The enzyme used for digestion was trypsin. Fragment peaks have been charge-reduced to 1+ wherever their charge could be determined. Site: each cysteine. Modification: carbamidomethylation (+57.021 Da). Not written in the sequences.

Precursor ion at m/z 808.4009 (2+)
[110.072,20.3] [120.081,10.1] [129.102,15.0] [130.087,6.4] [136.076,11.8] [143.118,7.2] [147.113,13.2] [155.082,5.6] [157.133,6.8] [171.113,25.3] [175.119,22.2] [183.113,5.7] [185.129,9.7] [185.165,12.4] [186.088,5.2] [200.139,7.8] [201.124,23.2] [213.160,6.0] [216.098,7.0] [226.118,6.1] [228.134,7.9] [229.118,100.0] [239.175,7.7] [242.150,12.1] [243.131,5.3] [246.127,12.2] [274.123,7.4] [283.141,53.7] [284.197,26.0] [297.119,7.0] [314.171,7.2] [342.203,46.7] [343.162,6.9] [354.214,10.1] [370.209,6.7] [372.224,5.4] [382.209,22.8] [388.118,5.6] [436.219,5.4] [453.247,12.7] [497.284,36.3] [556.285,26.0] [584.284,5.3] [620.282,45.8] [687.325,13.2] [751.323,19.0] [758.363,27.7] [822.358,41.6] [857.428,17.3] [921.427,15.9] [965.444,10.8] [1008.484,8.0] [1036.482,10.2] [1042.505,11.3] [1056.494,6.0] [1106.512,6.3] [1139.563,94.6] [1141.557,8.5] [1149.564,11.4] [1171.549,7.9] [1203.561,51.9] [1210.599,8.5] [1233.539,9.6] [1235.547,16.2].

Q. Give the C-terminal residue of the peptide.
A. Arginine, i.e. R.

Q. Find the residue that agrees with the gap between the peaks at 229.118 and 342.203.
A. The match is leucine or isoleucine (L/I): gap 113.085, residue mass 113.084.

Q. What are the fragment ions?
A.
175.119	y(1)
201.124	a(2)
226.118	APG internal
229.118	b(2)
283.141	PGQ internal
314.171	ELA internal
342.203	b(3)
382.209	PGQV internal
453.247	PGQVA internal
556.285	y(5)-CH4SO
584.284	PGQVAM internal
620.282	y(5)
687.325	y(6)-CH4SO
751.323	y(6)
758.363	y(7)-CH4SO
822.358	y(7)
857.428	y(8)-CH4SO
921.427	y(8)
1042.505	y(10)-CH4SO
1106.512	y(10)
1139.563	y(11)-CH4SO
1203.561	y(11)
1210.599	y(12)-CH4SO

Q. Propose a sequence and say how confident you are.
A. VELAPGQVAMPNM(+15.99)SR
Certainty: secure
Other possibilities: nothing close

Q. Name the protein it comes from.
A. Klaroid protein (LOC118264038, A0A9R0EGD7, Spodoptera frugiperda), residues 223 to 237; it is shared, with other genes numbering 2.

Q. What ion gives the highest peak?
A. Identity of m/z 229.118: b(2) - the first 2 residues (VE), charge 1+.

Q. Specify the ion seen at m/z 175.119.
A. The ion observed at m/z 175.119 is y(1). It represents the last residue (R), charge 1+.